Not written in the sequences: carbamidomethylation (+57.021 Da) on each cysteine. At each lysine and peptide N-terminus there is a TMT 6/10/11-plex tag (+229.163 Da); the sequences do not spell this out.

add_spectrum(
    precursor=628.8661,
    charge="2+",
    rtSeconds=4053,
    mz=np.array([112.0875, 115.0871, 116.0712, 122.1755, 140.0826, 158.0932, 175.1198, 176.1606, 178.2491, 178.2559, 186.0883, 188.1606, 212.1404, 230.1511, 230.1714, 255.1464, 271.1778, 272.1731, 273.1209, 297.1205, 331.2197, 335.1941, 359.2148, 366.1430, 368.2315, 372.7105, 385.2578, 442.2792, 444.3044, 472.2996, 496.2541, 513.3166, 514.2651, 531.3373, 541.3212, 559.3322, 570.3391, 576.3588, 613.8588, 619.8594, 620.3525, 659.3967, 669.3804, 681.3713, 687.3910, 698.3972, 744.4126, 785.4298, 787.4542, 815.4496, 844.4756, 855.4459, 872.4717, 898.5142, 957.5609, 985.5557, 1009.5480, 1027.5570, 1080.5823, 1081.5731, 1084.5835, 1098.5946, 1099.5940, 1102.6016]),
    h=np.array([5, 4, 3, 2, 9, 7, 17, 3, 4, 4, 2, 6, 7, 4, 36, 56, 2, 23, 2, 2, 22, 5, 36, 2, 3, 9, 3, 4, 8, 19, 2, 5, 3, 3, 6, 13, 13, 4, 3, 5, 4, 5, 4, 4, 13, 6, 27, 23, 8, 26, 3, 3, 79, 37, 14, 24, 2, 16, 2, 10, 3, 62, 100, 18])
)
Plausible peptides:
  ELSQGAGLPR, probability 99%
Modified residues: only the fixed ones
Intensity explained: 66%
Source protein: Uncharacterized protein (Dhaf_1512, B8FP39)
Position in protein: 44-53
Measured neutral mass: 1255.718 Da
Annotated peaks: {"872.4717": "b7", "255.1464": "y2-NH3", "898.5142": "y9", "359.2148": "b1", "230.1714": "tag ion", "744.4126": "b5", "815.4496": "b6", "985.5557": "b8", "272.1731": "y2", "785.4298": "y8", "331.2197": "a1", "472.2996": "b2", "175.1198": "y1", "957.5609": "a8", "570.3391": "y6", "559.3322": "b3", "687.3910": "b4", "787.4542": "a6", "444.3044": "a2", "158.0932": "y1-NH3", "698.3972": "y7", "541.3212": "b3-H2O", "112.0875": "imm(R-NH3)", "513.3166": "y5", "619.8594": "precursor-H2O 2+", "659.3967": "a4", "442.2792": "y4", "620.3525": "precursor-NH3 2+", "681.3713": "y7-NH3", "669.3804": "b4-H2O", "385.2578": "y3", "368.2315": "y3-NH3", "531.3373": "a3", "844.4756": "a7", "855.4459": "b7-NH3", "273.1209": "internal SQG", "186.0883": "internal QG"}

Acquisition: Organism(s): Desulfitobacterium hafniense DCB-2. Proteins were cut into peptides with trypsin. How were the spectra acquired? On Orbitrap Fusion Lumos, using HCD.